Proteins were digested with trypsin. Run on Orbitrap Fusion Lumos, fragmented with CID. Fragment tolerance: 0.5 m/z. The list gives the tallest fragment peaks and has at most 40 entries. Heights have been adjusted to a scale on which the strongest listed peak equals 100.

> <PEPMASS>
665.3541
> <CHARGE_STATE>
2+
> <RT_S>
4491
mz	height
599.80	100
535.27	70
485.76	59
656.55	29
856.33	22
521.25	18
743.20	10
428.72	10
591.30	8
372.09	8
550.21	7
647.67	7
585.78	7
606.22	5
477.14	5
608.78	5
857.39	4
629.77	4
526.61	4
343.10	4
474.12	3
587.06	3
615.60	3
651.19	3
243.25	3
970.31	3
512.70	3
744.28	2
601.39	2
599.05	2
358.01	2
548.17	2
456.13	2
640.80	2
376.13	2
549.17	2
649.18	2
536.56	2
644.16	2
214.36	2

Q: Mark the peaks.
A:
606.22 b3 +[+229.1629]-DFN
743.20 b4 +H
372.09 b4²⁺
856.33 b5 +I
428.72 b5²⁺
970.31 b6 +N
485.76 b6²⁺
535.27 b7²⁺ +V
599.80 b8²⁺ +E
343.10 y3-NH3
456.13 y4-H2O
591.30 b8-NH3²⁺ or b8-H2O²⁺
656.55 prec-H2O²⁺
744.28 b4 13C
857.39 b5 13C

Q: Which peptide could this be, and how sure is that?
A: [+229.1629]-DFNHINVEL
ID confidence: secure, 99%

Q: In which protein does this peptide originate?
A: Large ribosomal subunit protein uL6 (RPL9, P32969), residues 37 to 45.

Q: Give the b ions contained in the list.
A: b3, b4, b5, b6, b7 and b8.

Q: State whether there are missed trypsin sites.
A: No missed sites.